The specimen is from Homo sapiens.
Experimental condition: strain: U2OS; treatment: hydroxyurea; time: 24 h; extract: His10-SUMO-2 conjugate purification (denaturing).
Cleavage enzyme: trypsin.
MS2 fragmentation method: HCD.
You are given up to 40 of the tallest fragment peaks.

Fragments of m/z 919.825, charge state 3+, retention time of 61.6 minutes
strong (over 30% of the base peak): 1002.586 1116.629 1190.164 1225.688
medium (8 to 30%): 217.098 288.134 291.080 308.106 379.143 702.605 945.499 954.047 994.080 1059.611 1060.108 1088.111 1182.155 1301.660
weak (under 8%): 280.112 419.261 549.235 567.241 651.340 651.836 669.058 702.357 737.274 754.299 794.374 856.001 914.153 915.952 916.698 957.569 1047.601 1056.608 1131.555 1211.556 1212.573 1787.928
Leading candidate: FC[+57.0215]AFGGNPPVTGPRSALAPNLLTSGKK, 0.90
Modifications: carbamidomethylation on C2; Calculated mass: 2756.4432 Da; Cleavages seen: 10 of 26; From protein: DNA-directed RNA polymerase I subunit RPA34 (POLR1G, O15446); Neutral mass: 2756.453 Da; Order not fixed by the main ion series: F1-C2, P9-V10, T11-A18, P19-T23, S24-K27
Fragment annotation: 280.11 [a2] | 308.11 [b2] | 379.14 [b3] | 419.26 [y4] | 737.27 [b7-NH3] | 754.30 [b7] | 856.00 [y17++] | 914.15 [precursor-NH3+++] | 954.05 [y19++] | 957.57 [y9] | 994.08 [y20-NH3++] | 1002.59 [y20++] | 1059.61 [y21++] | 1060.11 [y21++ M+1] | 1088.11 [y22++] | 1116.63 [y23++] | 1190.16 [y24++] | 1225.69 [y25++]